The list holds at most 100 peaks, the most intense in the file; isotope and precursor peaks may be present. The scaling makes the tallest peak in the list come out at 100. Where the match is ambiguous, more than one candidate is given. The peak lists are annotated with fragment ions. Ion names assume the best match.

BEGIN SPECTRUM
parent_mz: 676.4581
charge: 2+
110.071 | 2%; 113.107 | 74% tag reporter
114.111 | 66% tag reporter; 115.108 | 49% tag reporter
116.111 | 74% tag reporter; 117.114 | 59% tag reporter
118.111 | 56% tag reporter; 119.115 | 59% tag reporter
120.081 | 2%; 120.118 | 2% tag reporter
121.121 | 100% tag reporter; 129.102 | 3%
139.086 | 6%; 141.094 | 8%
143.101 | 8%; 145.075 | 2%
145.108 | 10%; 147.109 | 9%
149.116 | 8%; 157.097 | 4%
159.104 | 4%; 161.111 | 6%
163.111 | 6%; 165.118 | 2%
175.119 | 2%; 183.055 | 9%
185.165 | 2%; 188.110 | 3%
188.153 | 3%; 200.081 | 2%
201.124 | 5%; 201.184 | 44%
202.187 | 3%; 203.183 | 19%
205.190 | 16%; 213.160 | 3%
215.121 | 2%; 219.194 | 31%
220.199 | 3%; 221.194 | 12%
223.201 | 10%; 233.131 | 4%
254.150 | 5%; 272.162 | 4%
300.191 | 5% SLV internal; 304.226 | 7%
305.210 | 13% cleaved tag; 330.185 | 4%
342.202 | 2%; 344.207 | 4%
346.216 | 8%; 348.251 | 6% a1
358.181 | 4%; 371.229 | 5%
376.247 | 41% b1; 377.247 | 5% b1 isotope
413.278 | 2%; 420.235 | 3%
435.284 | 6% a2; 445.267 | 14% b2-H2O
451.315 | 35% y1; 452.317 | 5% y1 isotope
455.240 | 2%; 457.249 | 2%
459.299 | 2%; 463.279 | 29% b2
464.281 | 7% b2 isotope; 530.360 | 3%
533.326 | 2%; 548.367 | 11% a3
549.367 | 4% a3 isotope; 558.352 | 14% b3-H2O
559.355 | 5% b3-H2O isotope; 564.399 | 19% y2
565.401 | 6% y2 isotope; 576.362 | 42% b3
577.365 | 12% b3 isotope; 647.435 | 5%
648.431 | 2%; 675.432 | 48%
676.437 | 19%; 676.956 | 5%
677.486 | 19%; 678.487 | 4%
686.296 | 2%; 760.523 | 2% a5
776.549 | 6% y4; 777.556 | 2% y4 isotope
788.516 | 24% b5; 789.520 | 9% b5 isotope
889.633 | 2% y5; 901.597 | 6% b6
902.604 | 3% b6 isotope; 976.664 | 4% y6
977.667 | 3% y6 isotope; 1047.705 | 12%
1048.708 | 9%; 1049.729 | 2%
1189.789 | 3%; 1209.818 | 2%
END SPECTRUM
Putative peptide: [iTRAQ8plex]-ASLVILK[iTRAQ8plex]
Confidence: 0.95
Could also be: none found
Modified residues: an iTRAQ 8-plex tag on the N-terminus and an iTRAQ 8-plex tag on K7; Molecular formula: C49[13C]14H114N14[15N]2O15; Calculated monoisotopic mass: 1350.9060 Da; Intensity explained: 66%; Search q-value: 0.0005; Organism: Phaeodactylum tricornutum; Neutral mass: 1350.902 Da; Residues whose order the peaks leave open: V4-I5

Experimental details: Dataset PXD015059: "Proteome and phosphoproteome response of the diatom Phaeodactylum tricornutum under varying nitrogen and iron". Sample: Phaeodactylum tricornutum. Sample conditions: material: cells. Proteolysis was carried out with trypsin. Instrument used: LTQ Orbitrap Velos.